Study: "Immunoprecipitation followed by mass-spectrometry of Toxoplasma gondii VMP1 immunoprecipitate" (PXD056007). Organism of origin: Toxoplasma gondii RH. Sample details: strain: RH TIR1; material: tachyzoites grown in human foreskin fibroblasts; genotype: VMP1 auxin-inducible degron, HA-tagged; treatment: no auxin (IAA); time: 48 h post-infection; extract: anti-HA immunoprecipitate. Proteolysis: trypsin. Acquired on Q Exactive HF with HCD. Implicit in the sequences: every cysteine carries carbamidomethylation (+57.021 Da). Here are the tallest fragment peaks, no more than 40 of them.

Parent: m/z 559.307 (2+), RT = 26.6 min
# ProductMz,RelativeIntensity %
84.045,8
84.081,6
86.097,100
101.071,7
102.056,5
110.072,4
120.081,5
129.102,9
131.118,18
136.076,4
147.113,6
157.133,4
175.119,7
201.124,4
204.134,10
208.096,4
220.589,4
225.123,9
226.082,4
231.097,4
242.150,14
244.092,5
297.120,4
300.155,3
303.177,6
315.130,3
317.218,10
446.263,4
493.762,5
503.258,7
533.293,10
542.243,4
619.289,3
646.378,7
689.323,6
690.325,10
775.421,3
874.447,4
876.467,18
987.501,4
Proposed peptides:
#1 IQTELSELGK: firm
Formula: C48H84N12O18
Monoisotopic mass: 1116.6027 Da
Share of listed intensity explained: 70%
Cleavages seen: 8 of 9
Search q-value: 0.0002
Species: Toxoplasma gondii
Neutral mass: 1116.599 Da
Order taken from the database: I1-Q2
Marked peaks:
- immonium E-H2O, 84.045
- immonium K-NH3, 84.081
- immonium L/I, 86.097
- immonium Q, 101.071
- immonium E, 102.056
- y1-H2O, 129.102
- y1, 147.113
- int. LS, 201.124
- y2, 204.134
- b2-NH3, 225.123
- int. TE, 231.097
- b2, 242.150
- int. ELG, 300.155
- y3, 317.218
- y4, 446.263
- y9-H2O^2, 493.762
- y5, 533.293
- y6, 646.378
- y7, 775.421
- y8, 876.467
- y9-NH3, 987.501